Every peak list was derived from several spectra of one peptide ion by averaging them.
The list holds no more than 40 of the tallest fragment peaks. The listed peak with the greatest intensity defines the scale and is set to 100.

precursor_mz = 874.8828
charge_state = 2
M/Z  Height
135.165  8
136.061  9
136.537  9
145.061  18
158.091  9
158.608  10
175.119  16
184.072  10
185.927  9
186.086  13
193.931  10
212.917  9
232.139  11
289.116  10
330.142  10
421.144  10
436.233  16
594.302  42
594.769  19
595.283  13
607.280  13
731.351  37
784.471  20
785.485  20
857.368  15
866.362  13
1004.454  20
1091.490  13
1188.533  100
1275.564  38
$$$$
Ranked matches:
1. GSGSGQSPSSGQ(deam)HGTGFGR - 99%
Chemical formula: C69H105N25O29 | Monoisotopic mass: 1747.7510 Da | Residues the ladder does not order: G1-S2, G3-S4, G5-Q6, S10-Q12, G14-T15, G16-F17
What each peak is:
175.119 → y1
232.139 → y2
436.233 → y4
594.302 → y6
731.351 → y7
1004.454 → y10
1091.490 → y11
1188.533 → y12
594.769 → y12^2+
1275.564 → y13
145.061 → b2
289.116 → b4
158.091 → y1-NH3
184.072 → b3-H2O
866.362 → p-NH3^2+
186.086 → int(GQ)
330.142 → int(GSGQ)

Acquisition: Sample source (organism): Escherichia coli. These are HCD spectra.